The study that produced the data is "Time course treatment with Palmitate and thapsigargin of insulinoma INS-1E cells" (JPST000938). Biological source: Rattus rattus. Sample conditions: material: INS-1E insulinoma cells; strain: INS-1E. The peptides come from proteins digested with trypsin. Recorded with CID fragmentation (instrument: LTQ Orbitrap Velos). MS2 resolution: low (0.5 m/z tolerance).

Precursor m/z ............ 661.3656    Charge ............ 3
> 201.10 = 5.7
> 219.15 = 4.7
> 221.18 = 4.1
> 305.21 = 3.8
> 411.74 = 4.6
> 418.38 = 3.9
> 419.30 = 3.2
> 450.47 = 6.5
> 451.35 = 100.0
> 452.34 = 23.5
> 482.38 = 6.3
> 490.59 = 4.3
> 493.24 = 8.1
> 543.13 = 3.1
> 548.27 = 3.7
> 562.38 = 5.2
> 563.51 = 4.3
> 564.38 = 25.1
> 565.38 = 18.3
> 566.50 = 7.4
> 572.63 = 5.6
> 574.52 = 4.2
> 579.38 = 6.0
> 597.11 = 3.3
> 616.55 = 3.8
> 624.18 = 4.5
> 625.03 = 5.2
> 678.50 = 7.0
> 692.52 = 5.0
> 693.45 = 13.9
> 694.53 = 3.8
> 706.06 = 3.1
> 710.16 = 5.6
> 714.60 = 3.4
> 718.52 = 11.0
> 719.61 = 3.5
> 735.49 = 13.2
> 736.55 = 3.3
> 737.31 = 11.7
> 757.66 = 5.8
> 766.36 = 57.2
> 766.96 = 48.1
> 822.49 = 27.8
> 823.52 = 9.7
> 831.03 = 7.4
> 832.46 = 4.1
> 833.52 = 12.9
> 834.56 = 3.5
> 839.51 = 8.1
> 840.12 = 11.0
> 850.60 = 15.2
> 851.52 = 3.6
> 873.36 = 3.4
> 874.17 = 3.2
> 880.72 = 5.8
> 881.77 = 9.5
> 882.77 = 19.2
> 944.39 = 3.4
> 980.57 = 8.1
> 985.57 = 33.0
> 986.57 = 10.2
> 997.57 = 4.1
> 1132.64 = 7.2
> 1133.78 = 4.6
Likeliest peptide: [iTRAQ8plex]-FLQEYFDGNLK[iTRAQ8plex] (99%)
Chemical formula: C79[13C]14H140N20[15N]2O25 | Calculated mass: 1981.0770 Da | Precursor mass error: -1.0 ppm | Explained intensity: 57% | Cleavages seen: 8 of 10 | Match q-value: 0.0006 | Protein: Protein disulfide-isomerase A3 (Pdia3, P11598) | Observed mass: 1981.075 Da
Peak labels:
451.35,y1
493.24,b5^2+
564.38,y2
678.50,y3
693.45,b3
694.53,b3 isotope
718.52,y4-NH3
719.61,y4-NH3 isotope
735.49,y4
736.55,y4 isotope
766.36,b10^2+ or y10^2+
822.49,b4
823.52,b4 isotope
832.46,y5-H2O
833.52,y5-NH3
834.56,y5-NH3 isotope
850.60,y5
851.52,y5 isotope
980.57,y6-NH3
985.57,b5
986.57,b5 isotope
997.57,y6
1132.64,b6
1133.78,b6 isotope